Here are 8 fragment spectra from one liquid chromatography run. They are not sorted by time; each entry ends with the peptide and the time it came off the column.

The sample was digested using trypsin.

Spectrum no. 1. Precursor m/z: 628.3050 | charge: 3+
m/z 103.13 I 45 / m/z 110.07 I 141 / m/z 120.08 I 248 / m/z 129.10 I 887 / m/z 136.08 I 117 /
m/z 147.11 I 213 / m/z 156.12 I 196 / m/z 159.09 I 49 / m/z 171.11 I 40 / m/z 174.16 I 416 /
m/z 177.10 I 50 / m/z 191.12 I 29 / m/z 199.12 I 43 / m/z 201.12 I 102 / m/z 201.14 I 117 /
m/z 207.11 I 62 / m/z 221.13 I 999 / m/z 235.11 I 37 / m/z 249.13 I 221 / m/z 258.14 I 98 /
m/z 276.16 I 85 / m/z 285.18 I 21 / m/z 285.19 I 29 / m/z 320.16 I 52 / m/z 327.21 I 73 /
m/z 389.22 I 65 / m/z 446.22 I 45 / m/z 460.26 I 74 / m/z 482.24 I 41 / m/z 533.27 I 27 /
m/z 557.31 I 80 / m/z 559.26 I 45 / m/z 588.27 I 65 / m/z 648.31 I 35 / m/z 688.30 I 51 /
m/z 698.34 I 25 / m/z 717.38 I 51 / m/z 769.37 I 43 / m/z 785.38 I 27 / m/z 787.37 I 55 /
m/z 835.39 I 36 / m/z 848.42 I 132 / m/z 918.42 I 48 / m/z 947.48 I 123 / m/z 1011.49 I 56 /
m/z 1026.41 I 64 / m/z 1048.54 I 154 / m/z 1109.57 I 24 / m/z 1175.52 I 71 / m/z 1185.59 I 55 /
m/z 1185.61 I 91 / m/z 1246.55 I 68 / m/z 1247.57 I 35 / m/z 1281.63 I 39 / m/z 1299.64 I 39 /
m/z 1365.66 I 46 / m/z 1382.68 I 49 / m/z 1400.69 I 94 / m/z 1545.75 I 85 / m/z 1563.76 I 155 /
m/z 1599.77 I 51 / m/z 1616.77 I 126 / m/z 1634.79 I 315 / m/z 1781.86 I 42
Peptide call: TFAYTNHTVMQEALEK (99%)
Annotated peaks: imm H 110.07 | imm F 120.08 | y1-H2O+ 129.10 | imm Y 136.08 | int. TV 201.12 | int. AY-CO 207.11 | a2+ 221.13 | int. AY 235.11 | b2+ 249.13 | y2+ 276.16 | b3+ 320.16 | y6+ 717.38 | b7+ 835.39 | y7+ 848.42 | b8-H2O+ 918.42 | y8+ 947.48 | y9+ 1048.54 | y10+ 1185.59 | y11-H2O+ 1281.63 | y11+ 1299.64 | y12-H2O+ 1382.68 | y12+ 1400.69 | y13-H2O+ 1545.75 | y13+ 1563.76 | y14-H2O+ 1616.77 | y14+ 1634.79 | y15+ 1781.86
Recorded at 27.6 min

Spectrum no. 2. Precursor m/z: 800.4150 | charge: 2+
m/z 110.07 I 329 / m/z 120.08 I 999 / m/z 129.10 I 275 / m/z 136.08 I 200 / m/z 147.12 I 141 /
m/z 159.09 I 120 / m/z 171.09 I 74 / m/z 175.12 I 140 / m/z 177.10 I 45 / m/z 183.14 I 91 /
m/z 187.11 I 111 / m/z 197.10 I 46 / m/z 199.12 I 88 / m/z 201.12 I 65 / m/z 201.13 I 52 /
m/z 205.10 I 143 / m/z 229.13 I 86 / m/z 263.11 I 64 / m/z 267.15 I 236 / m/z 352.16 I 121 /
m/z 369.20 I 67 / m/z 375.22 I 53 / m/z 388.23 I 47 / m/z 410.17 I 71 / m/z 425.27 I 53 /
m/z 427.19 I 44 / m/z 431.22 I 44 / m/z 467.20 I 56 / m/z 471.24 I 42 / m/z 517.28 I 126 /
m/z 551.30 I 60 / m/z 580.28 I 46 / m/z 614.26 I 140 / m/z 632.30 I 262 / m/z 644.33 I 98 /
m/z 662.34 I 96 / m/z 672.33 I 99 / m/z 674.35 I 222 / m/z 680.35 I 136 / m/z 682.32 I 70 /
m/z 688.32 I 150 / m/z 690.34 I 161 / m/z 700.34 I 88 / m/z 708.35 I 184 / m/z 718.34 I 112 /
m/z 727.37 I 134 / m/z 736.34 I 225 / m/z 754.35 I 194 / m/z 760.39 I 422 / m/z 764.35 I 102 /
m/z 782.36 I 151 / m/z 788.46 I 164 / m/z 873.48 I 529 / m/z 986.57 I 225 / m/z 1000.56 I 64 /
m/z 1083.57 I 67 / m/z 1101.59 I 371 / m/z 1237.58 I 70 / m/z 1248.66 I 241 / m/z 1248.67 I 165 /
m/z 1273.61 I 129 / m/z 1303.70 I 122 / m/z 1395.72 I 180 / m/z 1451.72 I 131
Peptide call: FGFFDILKDENVR (99%)
Annotated peaks: imm F 120.08 | y1+ 175.12 | a2+ 177.10 | b2+ 205.10 | b3+ 352.16 | y3+ 388.23 | int. FFD 410.17 | y4+ 517.28 | y9++ 551.30 | b5+ 614.26 | y5+ 632.30 | y6+ 760.39 | y7+ 873.48 | y8+ 986.57 | y9-H2O+ 1083.57 | y9+ 1101.59 | y10+ 1248.66 | y11+ 1395.72
Recorded at 66.0 min

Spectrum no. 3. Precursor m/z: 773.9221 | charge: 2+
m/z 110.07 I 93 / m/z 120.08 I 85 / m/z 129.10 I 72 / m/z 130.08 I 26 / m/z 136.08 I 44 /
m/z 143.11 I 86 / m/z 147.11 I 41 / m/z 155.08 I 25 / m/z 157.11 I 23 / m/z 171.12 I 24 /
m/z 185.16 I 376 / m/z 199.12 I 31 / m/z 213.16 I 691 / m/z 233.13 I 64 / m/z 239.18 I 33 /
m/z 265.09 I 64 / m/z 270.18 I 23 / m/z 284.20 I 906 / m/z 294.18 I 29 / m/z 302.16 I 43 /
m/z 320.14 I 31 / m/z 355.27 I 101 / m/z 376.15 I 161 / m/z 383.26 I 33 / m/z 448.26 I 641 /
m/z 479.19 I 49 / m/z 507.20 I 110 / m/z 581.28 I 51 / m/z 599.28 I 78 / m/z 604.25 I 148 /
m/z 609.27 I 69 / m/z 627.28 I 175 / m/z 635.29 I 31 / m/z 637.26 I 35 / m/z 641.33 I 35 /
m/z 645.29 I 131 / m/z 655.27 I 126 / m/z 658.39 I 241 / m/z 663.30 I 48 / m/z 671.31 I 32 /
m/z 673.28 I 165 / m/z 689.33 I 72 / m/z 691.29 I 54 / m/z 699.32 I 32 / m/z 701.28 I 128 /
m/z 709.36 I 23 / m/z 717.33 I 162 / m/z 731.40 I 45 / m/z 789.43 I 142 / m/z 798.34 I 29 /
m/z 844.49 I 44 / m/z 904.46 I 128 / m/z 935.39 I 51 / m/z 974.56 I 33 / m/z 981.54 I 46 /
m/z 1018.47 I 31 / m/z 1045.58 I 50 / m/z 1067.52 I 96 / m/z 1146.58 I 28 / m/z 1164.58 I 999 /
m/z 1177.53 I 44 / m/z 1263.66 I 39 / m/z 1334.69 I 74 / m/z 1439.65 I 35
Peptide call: VIAVPYDMPIPGFK (99%)
Annotated peaks: imm F 120.08 | y1-H2O+ 129.10 | imm Y 136.08 | y1+ 147.11 | int. PG 155.08 | a2+ 185.16 | b2+ 213.16 | b3+ 284.20 | y2+ 294.18 | a4+ 355.27 | int. PYD 376.15 | b4+ 383.26 | y4+ 448.26 | y6+ 658.39 | int. PYDMPI 717.33 | y7+ 789.43 | y8+ 904.46 | y9+ 1067.52 | y10-H2O+ 1146.58 | y10+ 1164.58 | y11+ 1263.66 | y12+ 1334.69
Recorded at 62.3 min

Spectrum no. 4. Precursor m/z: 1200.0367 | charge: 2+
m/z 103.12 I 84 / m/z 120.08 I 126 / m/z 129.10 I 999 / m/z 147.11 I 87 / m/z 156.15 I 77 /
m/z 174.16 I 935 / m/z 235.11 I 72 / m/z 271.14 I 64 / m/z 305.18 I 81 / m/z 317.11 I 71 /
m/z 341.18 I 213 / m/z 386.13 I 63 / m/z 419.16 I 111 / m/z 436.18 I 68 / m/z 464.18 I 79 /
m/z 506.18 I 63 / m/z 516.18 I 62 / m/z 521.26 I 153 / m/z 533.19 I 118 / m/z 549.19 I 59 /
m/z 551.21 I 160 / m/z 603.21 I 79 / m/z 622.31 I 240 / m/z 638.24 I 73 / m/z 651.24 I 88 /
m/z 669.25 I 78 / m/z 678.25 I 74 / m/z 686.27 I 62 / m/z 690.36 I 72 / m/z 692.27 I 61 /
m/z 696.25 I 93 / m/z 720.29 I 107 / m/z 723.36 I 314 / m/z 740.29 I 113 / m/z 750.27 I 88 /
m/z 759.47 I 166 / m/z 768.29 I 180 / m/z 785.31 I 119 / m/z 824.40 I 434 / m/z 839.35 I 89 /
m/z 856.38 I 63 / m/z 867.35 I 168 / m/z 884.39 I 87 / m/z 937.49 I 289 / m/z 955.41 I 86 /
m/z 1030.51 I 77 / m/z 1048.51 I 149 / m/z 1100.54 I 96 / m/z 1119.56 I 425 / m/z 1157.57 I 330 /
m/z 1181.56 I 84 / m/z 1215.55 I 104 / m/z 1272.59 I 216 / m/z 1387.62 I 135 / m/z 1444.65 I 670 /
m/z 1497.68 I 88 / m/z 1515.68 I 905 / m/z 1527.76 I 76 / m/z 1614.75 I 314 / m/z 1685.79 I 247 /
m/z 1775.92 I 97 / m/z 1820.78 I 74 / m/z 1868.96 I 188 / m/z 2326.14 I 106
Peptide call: FSDNSYAVAGDDGYLTTTTDASK (90%)
Annotated peaks: imm F 120.08 | y1-H2O+ 129.10 | b2+ 235.11 | y3+ 305.18 | int. SDN 317.11 | a4+ 436.18 | b4+ 464.18 | y5+ 521.26 | b5-H2O+ 533.19 | b5+ 551.21 | y6+ 622.31 | b6-H2O+ 696.25 | y7+ 723.36 | b7-NH3+ 768.29 | b7+ 785.31 | y8+ 824.40 | a8+ 856.38 | b8-NH3+ 867.35 | b8+ 884.39 | y9+ 937.49 | b9+ 955.41 | y10+ 1100.54 | y11+ 1157.57 | y12+ 1272.59 | y13+ 1387.62 | y14+ 1444.65 | y15-H2O+ 1497.68 | y15+ 1515.68 | y16+ 1614.75 | y17+ 1685.79
Recorded at 32.6 min

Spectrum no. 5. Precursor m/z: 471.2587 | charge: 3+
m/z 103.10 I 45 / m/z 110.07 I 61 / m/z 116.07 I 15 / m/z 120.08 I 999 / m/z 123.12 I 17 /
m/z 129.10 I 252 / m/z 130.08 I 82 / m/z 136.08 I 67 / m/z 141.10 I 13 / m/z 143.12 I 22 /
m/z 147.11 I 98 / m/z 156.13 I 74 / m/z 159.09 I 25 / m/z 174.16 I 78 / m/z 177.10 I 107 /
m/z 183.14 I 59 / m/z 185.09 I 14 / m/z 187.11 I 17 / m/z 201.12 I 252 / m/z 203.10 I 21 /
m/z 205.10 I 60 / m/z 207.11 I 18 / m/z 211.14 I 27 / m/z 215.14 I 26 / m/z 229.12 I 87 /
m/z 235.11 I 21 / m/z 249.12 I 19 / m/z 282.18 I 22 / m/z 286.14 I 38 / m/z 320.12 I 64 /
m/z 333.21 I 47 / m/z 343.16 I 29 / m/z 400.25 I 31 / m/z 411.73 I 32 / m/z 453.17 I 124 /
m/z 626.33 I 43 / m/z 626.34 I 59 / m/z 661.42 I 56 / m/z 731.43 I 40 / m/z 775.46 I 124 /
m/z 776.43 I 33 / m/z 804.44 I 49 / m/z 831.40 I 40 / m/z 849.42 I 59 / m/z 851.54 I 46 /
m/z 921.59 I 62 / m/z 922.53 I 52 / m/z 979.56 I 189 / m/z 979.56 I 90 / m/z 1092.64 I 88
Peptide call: FGDLGFNSLKSVK (99%)
Annotated peaks: imm F 120.08 | y1-H2O+ 129.10 | y1+ 147.11 | a2+ 177.10 | int. SV 187.11 | int. SL 201.12 | b2+ 205.10 | int. DL 229.12 | int. GDL 286.14 | b3+ 320.12 | y3+ 333.21 | int. GDLG 343.16 | y6+ 661.42 | y7+ 775.46 | y8+ 922.53 | y9+ 979.56 | y10+ 1092.64
Recorded at 34.7 min

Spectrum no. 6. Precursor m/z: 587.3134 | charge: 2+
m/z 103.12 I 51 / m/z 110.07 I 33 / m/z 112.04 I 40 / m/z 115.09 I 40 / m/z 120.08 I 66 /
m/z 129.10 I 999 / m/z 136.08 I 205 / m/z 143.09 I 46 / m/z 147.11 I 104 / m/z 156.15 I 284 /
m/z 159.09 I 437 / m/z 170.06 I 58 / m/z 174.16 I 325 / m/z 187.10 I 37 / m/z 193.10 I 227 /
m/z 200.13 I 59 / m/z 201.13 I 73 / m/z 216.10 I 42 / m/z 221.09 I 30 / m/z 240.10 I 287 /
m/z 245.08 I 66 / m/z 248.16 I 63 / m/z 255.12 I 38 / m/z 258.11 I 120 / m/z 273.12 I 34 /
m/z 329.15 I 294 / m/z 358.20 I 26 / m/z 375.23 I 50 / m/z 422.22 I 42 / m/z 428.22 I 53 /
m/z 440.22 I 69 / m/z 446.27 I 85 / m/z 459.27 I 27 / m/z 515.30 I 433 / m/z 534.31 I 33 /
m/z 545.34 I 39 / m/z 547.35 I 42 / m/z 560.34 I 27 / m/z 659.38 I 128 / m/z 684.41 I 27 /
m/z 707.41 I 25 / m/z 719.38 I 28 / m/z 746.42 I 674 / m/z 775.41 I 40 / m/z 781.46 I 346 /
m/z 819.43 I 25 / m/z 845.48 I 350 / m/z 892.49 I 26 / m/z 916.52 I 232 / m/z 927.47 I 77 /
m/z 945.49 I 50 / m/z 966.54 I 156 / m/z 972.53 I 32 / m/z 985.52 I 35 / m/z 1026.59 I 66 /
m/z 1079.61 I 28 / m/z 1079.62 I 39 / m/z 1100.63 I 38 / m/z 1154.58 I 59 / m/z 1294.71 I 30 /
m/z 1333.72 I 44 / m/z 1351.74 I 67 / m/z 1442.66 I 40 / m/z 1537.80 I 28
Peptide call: (ac)-SQAVSNVASIR (99%)
Annotated peaks: b2-H2O+ 240.10 | b2+ 258.11 | b3+ 329.15 | y3+ 375.23 | b4+ 428.22 | y4+ 446.27 | y5+ 545.34 | y6+ 659.38 | y7+ 746.42 | y8+ 845.48 | y9+ 916.52
Apparently also in the isolation window: GYWGTNLGQPHSLVTK, 3+, precursor 586.64. Ions: b2+ 221.09 | y2+ 248.16 | y5+ 547.35 | y6+ 684.41 | y7+ 781.46 | y9+ 966.54 | y10+ 1079.62 | y12+ 1294.71 | y13+ 1351.74 | y14+ 1537.80
Recorded at 29.6 min

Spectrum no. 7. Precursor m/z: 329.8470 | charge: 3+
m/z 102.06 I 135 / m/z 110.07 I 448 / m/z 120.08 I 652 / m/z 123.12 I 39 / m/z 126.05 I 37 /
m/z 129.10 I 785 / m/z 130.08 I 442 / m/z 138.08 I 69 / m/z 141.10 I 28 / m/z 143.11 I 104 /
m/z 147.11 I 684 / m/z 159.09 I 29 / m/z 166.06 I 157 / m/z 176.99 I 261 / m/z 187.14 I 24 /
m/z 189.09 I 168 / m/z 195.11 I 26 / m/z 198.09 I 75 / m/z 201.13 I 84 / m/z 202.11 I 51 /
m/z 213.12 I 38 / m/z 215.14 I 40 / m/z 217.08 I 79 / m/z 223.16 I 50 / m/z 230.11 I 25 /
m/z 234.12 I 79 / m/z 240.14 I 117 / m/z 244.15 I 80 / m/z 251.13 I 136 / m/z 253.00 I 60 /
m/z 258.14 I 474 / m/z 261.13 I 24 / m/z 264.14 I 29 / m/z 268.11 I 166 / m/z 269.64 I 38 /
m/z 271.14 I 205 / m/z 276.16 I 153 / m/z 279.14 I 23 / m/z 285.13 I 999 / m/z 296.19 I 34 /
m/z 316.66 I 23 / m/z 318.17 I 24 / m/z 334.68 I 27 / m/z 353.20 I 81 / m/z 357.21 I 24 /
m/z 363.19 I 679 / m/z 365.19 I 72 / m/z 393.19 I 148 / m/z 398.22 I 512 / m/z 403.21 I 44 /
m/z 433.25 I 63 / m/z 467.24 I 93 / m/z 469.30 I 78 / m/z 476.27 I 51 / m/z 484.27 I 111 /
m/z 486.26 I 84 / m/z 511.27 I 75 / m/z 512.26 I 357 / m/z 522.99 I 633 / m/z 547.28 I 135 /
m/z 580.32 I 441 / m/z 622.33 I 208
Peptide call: FHLNLSEK (99%)
Annotated peaks: imm H 110.07 | imm F 120.08 | y1+ 147.11 | int. SE-CO 189.09 | int. SE 217.08 | y2-H2O+ 258.14 | y2+ 276.16 | b2+ 285.13 | y3+ 363.19 | int. HLN 365.19 | b3+ 398.22 | y4+ 476.27 | a4+ 484.27 | b4+ 512.26
Recorded at 14.8 min

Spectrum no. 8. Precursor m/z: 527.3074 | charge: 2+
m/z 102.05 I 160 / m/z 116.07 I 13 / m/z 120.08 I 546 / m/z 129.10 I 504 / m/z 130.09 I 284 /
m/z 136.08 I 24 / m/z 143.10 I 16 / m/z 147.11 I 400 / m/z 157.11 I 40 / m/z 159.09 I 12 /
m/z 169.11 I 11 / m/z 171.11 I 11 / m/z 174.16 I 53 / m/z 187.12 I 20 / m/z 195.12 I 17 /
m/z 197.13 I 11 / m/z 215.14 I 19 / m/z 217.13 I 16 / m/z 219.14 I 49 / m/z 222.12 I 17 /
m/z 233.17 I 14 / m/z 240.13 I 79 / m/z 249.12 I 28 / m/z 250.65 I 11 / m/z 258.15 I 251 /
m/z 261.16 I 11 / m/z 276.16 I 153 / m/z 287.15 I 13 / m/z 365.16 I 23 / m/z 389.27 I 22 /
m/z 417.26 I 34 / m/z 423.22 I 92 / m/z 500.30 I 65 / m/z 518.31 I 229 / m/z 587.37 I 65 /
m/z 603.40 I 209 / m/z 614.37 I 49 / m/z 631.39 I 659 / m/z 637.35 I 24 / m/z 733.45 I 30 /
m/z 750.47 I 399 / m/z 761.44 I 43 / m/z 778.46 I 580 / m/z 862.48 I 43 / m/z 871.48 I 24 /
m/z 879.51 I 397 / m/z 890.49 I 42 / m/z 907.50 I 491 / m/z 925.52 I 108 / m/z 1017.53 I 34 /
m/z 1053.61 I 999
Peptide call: RFITLFEK (99%)
Annotated peaks: imm E 102.05 | imm F 120.08 | y1-NH3+ 130.09 | y1+ 147.11 | int. IT-H2O 197.13 | int. IT 215.14 | int. FI-CO 233.17 | b4-H2O++ 250.65 | y2-H2O+ 258.15 | int. FI 261.16 | y2+ 276.16 | b2-NH3+ 287.15 | a3+ 389.27 | b3+ 417.26 | y3+ 423.22 | b4-H2O+ 500.30 | b4+ 518.31 | a5+ 603.40 | b5-NH3+ 614.37 | b5+ 631.39 | y5+ 637.35 | a6+ 750.47 | b6-NH3+ 761.44 | b6+ 778.46 | a7+ 879.51 | b7+ 907.50 | prec+ 1053.61
Recorded at 35.3 min